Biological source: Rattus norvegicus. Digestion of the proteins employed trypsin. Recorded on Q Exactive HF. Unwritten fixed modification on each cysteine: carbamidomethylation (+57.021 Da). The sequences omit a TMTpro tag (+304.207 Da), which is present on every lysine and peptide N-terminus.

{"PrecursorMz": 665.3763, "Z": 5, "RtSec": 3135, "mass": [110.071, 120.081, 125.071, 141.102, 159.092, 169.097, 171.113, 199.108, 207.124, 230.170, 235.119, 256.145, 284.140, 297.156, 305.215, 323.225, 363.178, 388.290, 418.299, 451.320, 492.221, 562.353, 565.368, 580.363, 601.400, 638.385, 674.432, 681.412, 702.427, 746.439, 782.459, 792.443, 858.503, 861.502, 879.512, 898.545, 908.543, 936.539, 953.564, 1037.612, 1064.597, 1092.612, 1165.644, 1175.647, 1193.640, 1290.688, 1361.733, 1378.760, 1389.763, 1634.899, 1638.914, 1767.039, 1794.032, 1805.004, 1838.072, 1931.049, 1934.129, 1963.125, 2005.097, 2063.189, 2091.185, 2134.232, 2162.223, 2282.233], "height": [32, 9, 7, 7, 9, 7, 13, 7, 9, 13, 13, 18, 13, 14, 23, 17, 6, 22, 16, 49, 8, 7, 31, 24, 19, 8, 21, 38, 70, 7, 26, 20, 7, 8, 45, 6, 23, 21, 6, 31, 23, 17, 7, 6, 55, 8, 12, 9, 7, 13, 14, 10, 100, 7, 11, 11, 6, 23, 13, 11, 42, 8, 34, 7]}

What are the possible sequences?
LFHPHQEPAKPAQAPWPTTEK
Chance of being right: 0.99

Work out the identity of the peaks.
Imm-H = 110.07, Imm-F = 120.08, internal-PA-CO = 141.10, Imm-W = 159.09, internal-PA = 169.10, internal-PT-CO = 171.11, internal-PT = 199.11, internal-HP-CO = 207.12, internal-HP = 235.12, internal-PW-CO = 256.15, internal-PW = 284.14, internal-PAQ = 297.16, cleaved tag = 305.22, internal-PHQ = 363.18, b1 = 418.30, y1 = 451.32, internal-PHQE = 492.22, y2-H2O = 562.35, b2 = 565.37, y2 = 580.36, internal-PAK = 601.40, a3 = 674.43, y3 = 681.41, b3 = 702.43, y4 = 782.46, y5-H2O = 861.50, y5 = 879.51, a5 = 908.54, b5 = 936.54, b6 = 1064.60, a7 = 1165.64, b7 = 1193.64, b8 = 1290.69, b9 = 1361.73, b10 = 1794.03

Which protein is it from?
Intersectin-1 (Itsn1, Q9WVE9), residues 706 to 726.

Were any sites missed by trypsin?
Zero missed sites.